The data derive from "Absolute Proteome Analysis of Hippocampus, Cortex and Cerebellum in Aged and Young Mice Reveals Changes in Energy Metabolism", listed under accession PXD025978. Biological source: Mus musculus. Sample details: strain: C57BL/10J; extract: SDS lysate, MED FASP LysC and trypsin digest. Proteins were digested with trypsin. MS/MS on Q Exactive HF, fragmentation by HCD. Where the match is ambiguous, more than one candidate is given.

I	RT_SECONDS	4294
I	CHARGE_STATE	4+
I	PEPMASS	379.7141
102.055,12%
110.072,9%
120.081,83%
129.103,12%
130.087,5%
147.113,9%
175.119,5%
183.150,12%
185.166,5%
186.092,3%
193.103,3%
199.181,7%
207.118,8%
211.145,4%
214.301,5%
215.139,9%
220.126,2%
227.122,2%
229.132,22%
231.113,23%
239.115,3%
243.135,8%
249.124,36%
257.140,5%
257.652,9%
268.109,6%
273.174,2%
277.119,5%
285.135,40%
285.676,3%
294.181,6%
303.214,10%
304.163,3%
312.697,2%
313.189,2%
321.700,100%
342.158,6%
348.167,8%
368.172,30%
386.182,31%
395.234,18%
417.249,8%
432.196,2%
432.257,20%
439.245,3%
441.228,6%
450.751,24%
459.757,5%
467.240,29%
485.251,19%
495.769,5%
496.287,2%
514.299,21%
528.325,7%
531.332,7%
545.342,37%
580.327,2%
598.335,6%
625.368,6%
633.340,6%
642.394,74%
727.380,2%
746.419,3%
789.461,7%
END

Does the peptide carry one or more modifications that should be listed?
None.

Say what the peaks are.
- 147.113: y(1)
- 303.214: y(2)
- 432.257: y(3)
- 545.342: y(4)
- 273.174: y(4) 2+
- 642.394: y(5)
- 321.700: y(5) 2+
- 789.461: y(6)
- 395.234: y(6) 2+
- 459.757: y(7) 2+
- 285.135: b(2)
- 386.182: b(3)
- 485.251: b(4)
- 598.335: b(5)
- 727.380: b(6)
- 129.103: y(1)-H2O
- 130.087: y(1)-NH3
- 625.368: y(5)-NH3
- 312.697: y(5)-H2O 2+
- 313.189: y(5)-NH3 2+
- 450.751: y(7)-H2O 2+
- 368.172: b(3)-H2O
- 467.240: b(4)-H2O
- 580.327: b(5)-H2O
- 257.140: a(2)
- 183.150: internal PL-CO
- 211.145: internal PL
- 215.139: internal IE-CO
- 239.115: internal HT
- 243.135: internal IE
- 249.124: internal EF-CO
- 277.119: internal EF
- 496.287: internal PLER
- 102.055: immonium E
- 110.072: immonium H
- 120.081: immonium F

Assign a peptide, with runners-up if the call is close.
FHTVIEFPLERK
Chance of being right: 99%
Other contenders: -

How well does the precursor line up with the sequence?
The error is +1.8 ppm relative to the theoretical m/z of 379.7134.